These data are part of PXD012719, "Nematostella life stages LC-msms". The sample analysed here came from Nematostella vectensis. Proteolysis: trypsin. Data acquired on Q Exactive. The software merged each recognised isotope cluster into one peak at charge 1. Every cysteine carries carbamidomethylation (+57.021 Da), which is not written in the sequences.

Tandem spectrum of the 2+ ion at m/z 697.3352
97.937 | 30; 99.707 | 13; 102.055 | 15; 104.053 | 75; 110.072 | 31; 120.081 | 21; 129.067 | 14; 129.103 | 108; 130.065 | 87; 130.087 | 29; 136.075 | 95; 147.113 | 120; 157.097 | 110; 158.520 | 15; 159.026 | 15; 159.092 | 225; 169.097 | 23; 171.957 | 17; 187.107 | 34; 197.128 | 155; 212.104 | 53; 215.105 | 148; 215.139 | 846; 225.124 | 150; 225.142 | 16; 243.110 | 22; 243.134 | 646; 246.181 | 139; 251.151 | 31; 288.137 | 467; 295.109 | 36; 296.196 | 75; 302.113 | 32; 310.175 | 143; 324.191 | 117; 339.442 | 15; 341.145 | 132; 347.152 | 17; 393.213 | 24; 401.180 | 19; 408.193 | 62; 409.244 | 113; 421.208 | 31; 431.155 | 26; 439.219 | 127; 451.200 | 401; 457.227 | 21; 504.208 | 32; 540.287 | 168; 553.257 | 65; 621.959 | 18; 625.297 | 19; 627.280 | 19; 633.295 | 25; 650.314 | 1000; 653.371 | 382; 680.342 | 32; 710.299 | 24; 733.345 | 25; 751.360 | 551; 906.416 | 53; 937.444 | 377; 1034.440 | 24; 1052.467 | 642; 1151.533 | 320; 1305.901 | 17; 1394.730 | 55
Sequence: ELVDWTPNEYK
Match confidence: secure
Mods: none
Theoretical neutral mass: 1392.6561 Da
Error: -0.2 ppm
Explained intensity: 66%
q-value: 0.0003
Source protein: nucleoside-diphosphate kinase (NEMVEDRAFT_v1g115087, A7SE67)
Position in protein: 150-160
Organism: Nematostella vectensis
Measured neutral mass: 1392.656 Da
Peak annotations: {"650.314": "y(5)", "215.139": "a(2)", "243.134": "b(2)", "1052.467": "y(8)", "751.360": "y(6)", "937.444": "y(7)", "1151.533": "y(9)", "159.092": "immonium W", "225.124": "b(2)-H2O", "310.175": "y(2)", "341.145": "int PNE", "439.219": "y(3)", "147.113": "y(1)", "324.191": "b(3)-H2O", "129.103": "y(1)-H2O", "136.075": "immonium Y", "553.257": "y(4)", "212.104": "int PN", "504.208": "int PNEY", "302.113": "int DW", "421.208": "y(3)-H2O", "130.087": "y(1)-NH3", "733.345": "y(6)-H2O", "633.295": "y(5)-NH3", "457.227": "b(4)", "401.180": "int VDW", "625.297": "b(5)-H2O", "102.055": "a(1)"}